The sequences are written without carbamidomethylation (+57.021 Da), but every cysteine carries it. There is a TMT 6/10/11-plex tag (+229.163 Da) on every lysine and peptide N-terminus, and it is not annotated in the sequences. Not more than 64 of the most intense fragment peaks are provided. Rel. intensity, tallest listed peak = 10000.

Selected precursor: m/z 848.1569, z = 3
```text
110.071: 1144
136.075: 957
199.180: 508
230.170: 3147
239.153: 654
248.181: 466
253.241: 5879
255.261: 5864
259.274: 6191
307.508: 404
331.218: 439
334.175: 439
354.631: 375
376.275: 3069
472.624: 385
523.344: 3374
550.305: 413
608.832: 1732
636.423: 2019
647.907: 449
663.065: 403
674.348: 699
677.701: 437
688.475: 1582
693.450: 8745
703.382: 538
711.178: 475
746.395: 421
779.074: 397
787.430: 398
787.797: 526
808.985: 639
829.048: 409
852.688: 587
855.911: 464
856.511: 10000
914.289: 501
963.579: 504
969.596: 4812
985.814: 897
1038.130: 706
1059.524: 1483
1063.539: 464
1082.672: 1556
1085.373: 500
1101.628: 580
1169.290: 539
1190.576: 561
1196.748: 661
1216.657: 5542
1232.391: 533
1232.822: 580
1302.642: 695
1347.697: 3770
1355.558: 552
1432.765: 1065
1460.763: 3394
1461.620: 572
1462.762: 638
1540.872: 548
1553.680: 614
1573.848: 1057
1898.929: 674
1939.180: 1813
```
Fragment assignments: y1 +K 376.275, y2 +F 523.344, y3 +L 636.423, y4 +G 693.450, y5 +Y 856.511, y6 +I 969.596, y7 +I 1082.672, b1 +T 331.218, b2 +K 688.475, b6 1101.628, b7 +D 1216.657, b7^2 608.832, b8 +M 1347.697, b8^2 674.348, b10^2 +LI 787.430, internal-IYG 334.175, imm Y 136.075, whole tag 230.170
Leading candidate: TKPSNDDMLIIYGLFK, 99%
Modifications: only the fixed ones
Molecular formula: C109[13C]12H195N22[15N]3O31S
Error: +0.1 ppm
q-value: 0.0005
Protein match: Diazepam-binding inhibitor (GABA receptor modulator, acyl-CoA-binding protein) (MGAL_10B017802, A0A8B6GG94)
Protein's organism: Mytilus galloprovincialis
Order not shown by the fragments: P3-D6

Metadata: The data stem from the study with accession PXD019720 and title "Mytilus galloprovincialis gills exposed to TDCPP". The biological source of the sample is Mytilus galloprovincialis. Mediterranean mussels were exposed for 7 and 28 days to seawater (control), an acetone solvent control, or 10 µg/L of the flame retardant TDCPP, and their gill proteomes were compared. Gill protein pools from the six treatments were labelled with TMT 6-plex, with one pool per treatment in each of three multiplexed experiments. Each experiment was split into eight high-pH reversed-phase fractions. The sample: run type: fraction series; material: gills; mixed conditions: control, solvent control (acetone) and TDCPP 10 µg/L at 7 and 28 days; extract: high pH reversed-phase peptide fraction; fraction: fraction 8. Peptides were produced with trypsin as the protease. Source instrument: LTQ Orbitrap Elite.